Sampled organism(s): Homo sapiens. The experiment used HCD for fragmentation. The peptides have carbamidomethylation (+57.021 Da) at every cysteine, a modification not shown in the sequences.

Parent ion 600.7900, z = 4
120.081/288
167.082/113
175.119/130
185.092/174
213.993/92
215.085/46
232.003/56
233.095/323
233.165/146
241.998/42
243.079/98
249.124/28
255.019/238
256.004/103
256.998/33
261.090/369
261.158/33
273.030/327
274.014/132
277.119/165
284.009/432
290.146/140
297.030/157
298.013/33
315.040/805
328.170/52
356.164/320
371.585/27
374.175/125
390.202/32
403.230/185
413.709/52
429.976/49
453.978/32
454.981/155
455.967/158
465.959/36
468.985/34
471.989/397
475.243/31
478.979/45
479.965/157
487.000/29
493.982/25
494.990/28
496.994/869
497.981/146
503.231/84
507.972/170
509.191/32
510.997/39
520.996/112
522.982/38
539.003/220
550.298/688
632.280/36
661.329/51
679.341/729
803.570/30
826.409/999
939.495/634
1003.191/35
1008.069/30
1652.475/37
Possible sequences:
1) VCN(deam)SISNPVTKEMLFEFIDR 0.45
2) VCNSISN(deam)PVTKEMLFEFIDR 0.35
3) VCNSISNPVTKEMLFEFIDR with an M+1 precursor 0.05
Species: Homo sapiens | Neutral mass: 2399.131 Da
Annotated peaks (top candidate):
| m/z | ion |
|---|---|
| 120.08 | imm F |
| 175.12 | y1 |
| 290.15 | y2 |
| 356.16 | internal-EML-H2O |
| 374.18 | internal-EML |
| 390.20 | internal-LFE |
| 403.23 | y3 |
| 413.71 | y6++ |
| 550.30 | y4 |
| 661.33 | y5-H2O |
| 679.34 | y5 |
| 826.41 | y6 |
| 939.50 | y7 |